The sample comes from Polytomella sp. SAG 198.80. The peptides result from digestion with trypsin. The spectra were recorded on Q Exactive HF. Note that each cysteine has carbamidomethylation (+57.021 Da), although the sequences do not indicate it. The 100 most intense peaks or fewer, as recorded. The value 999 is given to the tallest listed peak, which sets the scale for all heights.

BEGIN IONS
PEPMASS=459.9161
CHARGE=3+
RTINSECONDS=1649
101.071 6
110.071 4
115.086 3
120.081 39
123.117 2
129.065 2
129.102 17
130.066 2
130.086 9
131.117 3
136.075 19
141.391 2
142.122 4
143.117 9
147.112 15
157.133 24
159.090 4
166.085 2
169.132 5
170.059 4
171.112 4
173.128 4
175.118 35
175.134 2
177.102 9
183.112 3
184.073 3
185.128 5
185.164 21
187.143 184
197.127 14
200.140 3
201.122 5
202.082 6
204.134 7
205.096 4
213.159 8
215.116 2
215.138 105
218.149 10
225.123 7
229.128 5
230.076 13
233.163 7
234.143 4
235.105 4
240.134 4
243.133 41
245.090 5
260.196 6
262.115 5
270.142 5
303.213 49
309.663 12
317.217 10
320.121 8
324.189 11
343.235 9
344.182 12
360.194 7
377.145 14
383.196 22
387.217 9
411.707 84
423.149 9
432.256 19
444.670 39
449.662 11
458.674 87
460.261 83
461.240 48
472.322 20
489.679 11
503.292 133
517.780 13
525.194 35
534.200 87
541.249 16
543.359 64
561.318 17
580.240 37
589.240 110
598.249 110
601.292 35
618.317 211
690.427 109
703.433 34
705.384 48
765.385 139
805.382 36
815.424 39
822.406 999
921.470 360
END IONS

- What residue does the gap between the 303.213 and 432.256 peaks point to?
  A difference of 129.043 is observed; it matches glutamate (E), residue mass 129.043.

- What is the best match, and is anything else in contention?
  TLELVGFDAEKR
Estimated probability: 0.99

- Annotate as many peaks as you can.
  immonium F = 120.081; y1 = 175.118; internal GF-CO = 177.102; internal LV-CO = 185.164; a2 = 187.143; b2-H2O = 197.127; internal GF = 205.096; internal LV = 213.159; b2 = 215.138; internal LE-H2O = 225.123; internal LE = 243.133; y2 = 303.213; y5 2+ = 309.663; internal GFD = 320.121; b3 = 344.182; y6 2+ = 383.196; y7 2+ = 411.707; y3 = 432.256; y4 = 503.292; y9 2+ = 517.780; y5-NH3 = 601.292; y5 = 618.317; y6 = 765.385; y7-NH3 = 805.382; y7 = 822.406; y8 = 921.470

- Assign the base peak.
  The peak at m/z 822.406 is assigned to y7, which represents the last 7 residues (GFDAEKR), charge 1+.

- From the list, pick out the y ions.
  y1, y2, y3, y4, y5, y6, y7, y8 and y9.